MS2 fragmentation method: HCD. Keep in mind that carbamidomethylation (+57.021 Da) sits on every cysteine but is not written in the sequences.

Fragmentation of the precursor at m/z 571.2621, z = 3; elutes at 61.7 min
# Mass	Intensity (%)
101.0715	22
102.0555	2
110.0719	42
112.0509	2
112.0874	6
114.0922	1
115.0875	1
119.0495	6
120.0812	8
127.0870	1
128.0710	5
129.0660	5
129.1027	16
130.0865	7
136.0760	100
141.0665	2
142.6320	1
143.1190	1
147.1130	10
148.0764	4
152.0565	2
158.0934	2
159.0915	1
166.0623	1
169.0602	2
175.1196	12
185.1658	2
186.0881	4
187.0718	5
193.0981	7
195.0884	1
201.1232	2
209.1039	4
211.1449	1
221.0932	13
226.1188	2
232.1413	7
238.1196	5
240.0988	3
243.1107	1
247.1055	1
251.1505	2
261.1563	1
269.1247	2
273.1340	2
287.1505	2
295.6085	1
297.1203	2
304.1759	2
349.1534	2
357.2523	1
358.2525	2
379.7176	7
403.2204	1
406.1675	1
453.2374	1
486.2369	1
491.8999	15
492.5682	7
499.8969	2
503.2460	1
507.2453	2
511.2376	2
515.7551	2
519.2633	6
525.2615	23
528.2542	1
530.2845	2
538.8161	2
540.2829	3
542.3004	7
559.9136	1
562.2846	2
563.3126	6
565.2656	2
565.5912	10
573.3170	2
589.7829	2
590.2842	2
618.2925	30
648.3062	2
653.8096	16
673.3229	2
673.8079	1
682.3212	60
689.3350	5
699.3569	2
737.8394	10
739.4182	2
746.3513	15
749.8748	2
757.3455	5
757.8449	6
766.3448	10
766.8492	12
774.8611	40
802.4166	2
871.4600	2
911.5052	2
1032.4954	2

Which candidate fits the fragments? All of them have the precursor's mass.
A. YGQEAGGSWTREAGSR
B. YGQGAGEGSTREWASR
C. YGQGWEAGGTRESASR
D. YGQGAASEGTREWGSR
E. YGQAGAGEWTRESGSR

B, peptide YGQGAGEGSTREWASR. b and y ions with a match: 7 for A, 14 for B, 8 for C, 9 for D and 7 for E.

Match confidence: 0.99
Peak labels:
mz,ion
136.08,imm. Y
682.32,y_13++
774.86,y_15++
618.29,y_11++
525.26,y_9++
101.07,imm. Q
653.81,y_12++
746.35,y_14++
221.09,b_2
175.12,y_1
766.85,y_15-NH3++ isotope
565.59,p-NH3+++
766.34,y_15-NH3++
737.84,y_14-NH3++
193.10,a_2
112.09,imm. R-NH3
519.26,y_4
129.07,internal GA
187.07,internal GE
186.09,internal GQ
158.09,y_1-NH3
590.28,y_10++ isotope
565.27,p-H2O+++
589.78,y_10++
349.15,b_3
673.32,y_13-H2O++
169.06,internal GE-H2O
1032.50,y_9-NH3
648.31,y_5
102.06,imm. E
673.81,y_13-NH3++
406.17,b_4
453.24,y_7++
159.09,imm. W
243.11,internal GQG